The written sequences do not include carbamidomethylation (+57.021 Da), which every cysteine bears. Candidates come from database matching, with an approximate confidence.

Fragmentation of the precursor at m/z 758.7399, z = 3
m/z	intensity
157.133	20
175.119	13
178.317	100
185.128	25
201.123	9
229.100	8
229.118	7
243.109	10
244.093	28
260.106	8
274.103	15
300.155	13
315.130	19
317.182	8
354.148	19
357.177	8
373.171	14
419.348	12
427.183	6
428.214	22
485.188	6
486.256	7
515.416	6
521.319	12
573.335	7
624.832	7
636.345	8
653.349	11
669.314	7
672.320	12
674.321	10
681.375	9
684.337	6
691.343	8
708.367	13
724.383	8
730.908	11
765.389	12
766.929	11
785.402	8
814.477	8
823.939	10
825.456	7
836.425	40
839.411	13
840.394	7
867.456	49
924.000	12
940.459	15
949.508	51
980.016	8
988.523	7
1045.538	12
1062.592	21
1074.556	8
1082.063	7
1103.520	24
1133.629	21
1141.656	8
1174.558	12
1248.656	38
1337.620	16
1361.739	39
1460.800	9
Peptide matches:
- IADQISDAVLDAIIAEDKFAR [high, 99%]
Chemical formula: C100H164N26O34; Theoretical neutral mass: 2273.1903 Da; Error: +3.3 ppm; Share of listed intensity explained: 56%; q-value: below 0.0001; Precursor neutral mass: 2273.198 Da; Order not shown by the fragments: I1-A2, D7-A8, K18-A20
Matched peaks:
m/z 949.508: y8
m/z 867.456: y16 2+
m/z 836.425: y7
m/z 1361.739: y12
m/z 1248.656: y11
m/z 244.093: int(DQ)
m/z 185.128: b2
m/z 428.214: b4
m/z 1133.629: y10
m/z 1062.592: y9
m/z 157.133: a2
m/z 315.130: int(ADQ)
m/z 274.103: int(SDA)
m/z 373.171: int(EDK)
m/z 300.155: b3
m/z 175.119: y1
m/z 521.319: y4
m/z 924.000: y17 2+
m/z 765.389: y6
m/z 1045.538: y19 2+
m/z 730.908: y13 2+
m/z 823.939: y15 2+
m/z 681.375: y12 2+
m/z 201.123: int(IS)
m/z 1460.800: y13
m/z 636.345: y5
m/z 357.177: int(DQI)
m/z 229.118: int(LD)
m/z 624.832: y11 2+

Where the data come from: The digest was prepared with trypsin. MS2 fragmentation method: HCD.